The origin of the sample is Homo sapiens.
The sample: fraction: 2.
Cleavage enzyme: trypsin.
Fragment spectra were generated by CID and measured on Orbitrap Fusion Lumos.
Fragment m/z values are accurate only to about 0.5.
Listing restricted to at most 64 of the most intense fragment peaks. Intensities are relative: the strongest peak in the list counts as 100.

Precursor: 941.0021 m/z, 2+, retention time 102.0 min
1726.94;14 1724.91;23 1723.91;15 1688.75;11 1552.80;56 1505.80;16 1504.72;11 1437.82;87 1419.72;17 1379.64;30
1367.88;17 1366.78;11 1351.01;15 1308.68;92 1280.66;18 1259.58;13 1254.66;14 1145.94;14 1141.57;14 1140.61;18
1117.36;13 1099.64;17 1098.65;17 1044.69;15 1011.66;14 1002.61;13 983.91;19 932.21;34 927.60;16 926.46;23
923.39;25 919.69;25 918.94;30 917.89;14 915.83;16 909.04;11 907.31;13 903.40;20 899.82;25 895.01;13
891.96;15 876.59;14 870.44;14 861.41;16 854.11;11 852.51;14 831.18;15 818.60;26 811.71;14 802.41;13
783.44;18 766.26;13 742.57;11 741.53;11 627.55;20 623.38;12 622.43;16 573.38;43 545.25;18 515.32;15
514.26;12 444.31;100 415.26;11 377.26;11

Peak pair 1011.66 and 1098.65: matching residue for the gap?
Between the peaks lies a gap of 86.99, matching serine (S), for which the residue mass is 87.03.

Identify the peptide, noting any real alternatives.
[TMT6plex]-VDEPLSC[Carbamidomethyl]SYVLTIR
Match confidence: confident
Runners-up: n/a

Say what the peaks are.
1011.66 [y8] | 1098.65 [y9 +S] | 1308.68 [y11 +PL] | 1437.82 [y12 +E] | 1552.80 [y13 +D] | 444.31 [b2 +[TMT6plex]-VD] | 573.38 [b3 +E] | 783.44 [b5 +PL] | 870.44 [b6 +S] | 1280.66 [b9 +C[Carbamidomethyl]SY] | 1379.64 [b10 +V] | 1419.72 [y12-H2O] | 852.51 [b6-H2O] | 545.25 [a3] | 932.21 [parent-H2O++]

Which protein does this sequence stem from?
Protein OS-9 (OS9, Q13438), residues 210 to 223.

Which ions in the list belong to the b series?
b2, b3, b5, b6, b9 and b10.

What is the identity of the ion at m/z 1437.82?
The annotation at m/z 1437.82 is y12, which stands for the last 12 residues (EPLSCSYVLTIR), charge 1+.

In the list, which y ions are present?
y8, y9, y11, y12 and y13.